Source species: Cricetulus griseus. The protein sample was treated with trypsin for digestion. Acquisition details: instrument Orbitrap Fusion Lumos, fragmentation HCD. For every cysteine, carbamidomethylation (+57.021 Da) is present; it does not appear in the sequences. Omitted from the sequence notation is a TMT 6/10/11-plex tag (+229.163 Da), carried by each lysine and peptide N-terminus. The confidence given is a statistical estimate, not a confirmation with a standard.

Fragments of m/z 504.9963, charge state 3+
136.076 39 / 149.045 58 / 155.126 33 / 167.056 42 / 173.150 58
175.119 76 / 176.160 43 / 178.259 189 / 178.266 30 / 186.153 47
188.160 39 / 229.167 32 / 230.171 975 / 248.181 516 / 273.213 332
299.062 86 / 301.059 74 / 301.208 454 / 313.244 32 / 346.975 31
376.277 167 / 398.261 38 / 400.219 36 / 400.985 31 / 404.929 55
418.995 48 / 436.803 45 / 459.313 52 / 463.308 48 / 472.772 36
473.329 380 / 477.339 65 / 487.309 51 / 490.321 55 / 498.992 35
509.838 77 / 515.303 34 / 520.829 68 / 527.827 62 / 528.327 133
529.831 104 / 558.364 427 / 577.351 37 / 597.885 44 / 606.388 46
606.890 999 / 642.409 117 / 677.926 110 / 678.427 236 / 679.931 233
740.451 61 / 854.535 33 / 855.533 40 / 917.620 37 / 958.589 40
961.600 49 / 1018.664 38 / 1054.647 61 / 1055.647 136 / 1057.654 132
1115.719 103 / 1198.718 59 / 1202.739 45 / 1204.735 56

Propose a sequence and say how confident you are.
APPTSKPK - 0.99

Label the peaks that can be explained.
| m/z | ion |
|---|---|
| 376.277 | y1 |
| 473.329 | y2 |
| 917.620 | y4 |
| 459.313 | y4 2+ |
| 1018.664 | y5 |
| 509.838 | y5 2+ |
| 1115.719 | y6 |
| 558.364 | y6 2+ |
| 606.890 | y7 2+ |
| 404.929 | y7 3+ |
| 301.208 | b1 |
| 398.261 | b2 |
| 520.829 | b6 2+ |
| 597.885 | y7-H2O 2+ |
| 273.213 | a1 |
| 498.992 | prec-H2O 3+ |
| 740.451 | internal PPTSK |
| 230.171 | tag ion |